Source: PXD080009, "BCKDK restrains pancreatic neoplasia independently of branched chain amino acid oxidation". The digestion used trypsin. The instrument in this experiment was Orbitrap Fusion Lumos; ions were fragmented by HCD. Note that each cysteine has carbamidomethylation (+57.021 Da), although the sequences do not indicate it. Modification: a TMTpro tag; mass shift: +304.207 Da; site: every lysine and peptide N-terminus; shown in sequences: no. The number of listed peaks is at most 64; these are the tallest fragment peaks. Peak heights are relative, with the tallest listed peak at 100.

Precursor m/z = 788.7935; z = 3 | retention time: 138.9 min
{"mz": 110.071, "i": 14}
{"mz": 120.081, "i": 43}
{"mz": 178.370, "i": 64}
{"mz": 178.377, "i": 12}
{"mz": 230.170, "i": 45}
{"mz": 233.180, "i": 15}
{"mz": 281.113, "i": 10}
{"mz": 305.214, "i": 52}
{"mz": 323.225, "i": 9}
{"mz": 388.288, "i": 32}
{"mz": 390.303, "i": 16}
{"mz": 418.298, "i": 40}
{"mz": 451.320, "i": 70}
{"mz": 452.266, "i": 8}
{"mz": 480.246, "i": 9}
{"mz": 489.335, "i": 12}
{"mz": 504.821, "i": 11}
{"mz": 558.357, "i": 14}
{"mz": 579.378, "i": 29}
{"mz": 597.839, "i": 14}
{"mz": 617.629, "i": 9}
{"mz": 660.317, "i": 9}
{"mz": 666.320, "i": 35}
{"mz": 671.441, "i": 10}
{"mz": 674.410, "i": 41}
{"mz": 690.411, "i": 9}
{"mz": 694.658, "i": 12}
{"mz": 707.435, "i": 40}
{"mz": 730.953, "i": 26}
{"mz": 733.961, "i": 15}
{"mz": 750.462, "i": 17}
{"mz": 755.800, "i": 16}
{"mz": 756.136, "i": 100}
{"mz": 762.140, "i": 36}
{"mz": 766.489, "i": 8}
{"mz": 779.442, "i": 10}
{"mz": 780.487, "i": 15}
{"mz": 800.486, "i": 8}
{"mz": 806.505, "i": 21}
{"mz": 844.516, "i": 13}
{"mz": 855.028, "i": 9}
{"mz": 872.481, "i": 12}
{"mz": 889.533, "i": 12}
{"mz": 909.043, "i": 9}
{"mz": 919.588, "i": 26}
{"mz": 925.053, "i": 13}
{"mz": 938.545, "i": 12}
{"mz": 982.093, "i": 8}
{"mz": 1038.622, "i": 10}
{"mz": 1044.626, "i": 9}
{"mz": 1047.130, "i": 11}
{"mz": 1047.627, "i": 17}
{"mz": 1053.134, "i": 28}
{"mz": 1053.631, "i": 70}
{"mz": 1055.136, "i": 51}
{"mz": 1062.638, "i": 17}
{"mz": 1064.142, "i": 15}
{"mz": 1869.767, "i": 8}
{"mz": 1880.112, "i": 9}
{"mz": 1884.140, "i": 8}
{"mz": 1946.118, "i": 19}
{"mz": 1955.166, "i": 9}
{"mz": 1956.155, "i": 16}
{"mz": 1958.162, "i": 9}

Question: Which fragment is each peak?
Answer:
prec-98^3 756.14
y1 451.32
intact tag 305.21
b7-98^2 674.41
b1 418.30
y3 707.44
y2 579.38
b8-98^2 730.95
y5 919.59
y4 806.51
a1 390.30
b9-98^2 780.49
y7^2 733.96
b3-98 558.36
y11-98^2 925.05
b10-98^2 844.52
y10-98^2 889.53
b2 489.34
b4-98 671.44
y9^2 855.03
y3-17 690.41
b5-98 800.49

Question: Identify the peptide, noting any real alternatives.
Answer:
1) LAS(+79.97)LEKDLVQQK | 99%